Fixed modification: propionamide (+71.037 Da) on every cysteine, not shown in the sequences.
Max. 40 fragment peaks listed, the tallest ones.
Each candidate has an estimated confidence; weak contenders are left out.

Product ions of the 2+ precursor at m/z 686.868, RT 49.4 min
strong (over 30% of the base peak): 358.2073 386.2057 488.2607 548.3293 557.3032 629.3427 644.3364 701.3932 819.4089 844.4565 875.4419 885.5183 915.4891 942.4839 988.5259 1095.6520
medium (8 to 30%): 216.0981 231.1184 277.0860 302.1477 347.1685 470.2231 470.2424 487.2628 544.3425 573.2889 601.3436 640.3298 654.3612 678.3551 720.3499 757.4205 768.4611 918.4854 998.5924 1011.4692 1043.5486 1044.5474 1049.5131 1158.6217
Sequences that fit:
  SLEQASLSPLGDR (confidence 90%)
PTMs: none | Share of listed intensity explained: 23% | Cleavages seen: 7 of 12 | Observed mass: 1371.721 Da
Fragment ions: 347.1685 [y3], 557.3032 [y5], 644.3364 [y6], 757.4205 [y7], 844.4565 [y8], 915.4891 [y9], 1043.5486 [y10], 1044.5474 [y10 isotope]
Likely interfering peptide: NTGIICTIGPASR/2 at m/z 687.37, with 216.0981 [b2], 386.2057 [b4], 487.2628 [y5], 701.3932 [y7], 875.4419 [y8], 988.5259 [y9]

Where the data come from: Taxon: Homo sapiens. Recorded for this sample: material: cerebral cortex; clinical group: chronic traumatic encephalopathy; extract: sarkosyl-insoluble fraction. Protein digestion was performed with trypsin. Data were collected on timsTOF Pro.